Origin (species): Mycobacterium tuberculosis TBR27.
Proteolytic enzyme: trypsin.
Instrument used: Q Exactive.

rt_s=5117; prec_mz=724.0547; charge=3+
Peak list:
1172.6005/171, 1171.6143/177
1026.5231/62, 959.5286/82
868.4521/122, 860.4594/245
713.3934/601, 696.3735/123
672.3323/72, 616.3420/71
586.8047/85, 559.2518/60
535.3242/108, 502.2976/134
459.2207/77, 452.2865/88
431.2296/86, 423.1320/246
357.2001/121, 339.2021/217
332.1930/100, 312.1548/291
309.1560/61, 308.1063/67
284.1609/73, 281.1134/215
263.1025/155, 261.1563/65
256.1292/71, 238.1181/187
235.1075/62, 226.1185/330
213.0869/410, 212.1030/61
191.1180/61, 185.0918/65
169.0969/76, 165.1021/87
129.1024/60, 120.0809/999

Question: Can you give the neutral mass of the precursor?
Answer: Applying (m/z − 1.00728) × 3 yields 2169.142 Da.

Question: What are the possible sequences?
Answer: FDAPQLLTLPDVFPNGLANK
P(correct): 0.99
Close rivals: none in contention

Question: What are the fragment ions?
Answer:
mz,ion
120.08,F immonium
713.39,y7
213.09,internal PD
226.12,internal PQ
312.15,internal PDV
860.46,y8
339.20,internal PQL
1171.61,y11
1172.60,y11 iso1
263.10,b2
502.30,y5
696.37,y7-17
868.45,b8-18
357.20,y7(2+)
332.19,y3
452.29,internal PQLL
959.53,y9
459.22,internal PDVF
169.10,internal AP
672.33,b6
616.34,y6
185.09,internal PD-28
261.16,y2
235.11,a2
212.10,internal PN
559.25,b5
129.10,y1-18

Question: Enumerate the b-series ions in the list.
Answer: b2, b5 and b6.

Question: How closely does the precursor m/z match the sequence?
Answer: Calc. m/z 724.0563, error -2.2 ppm.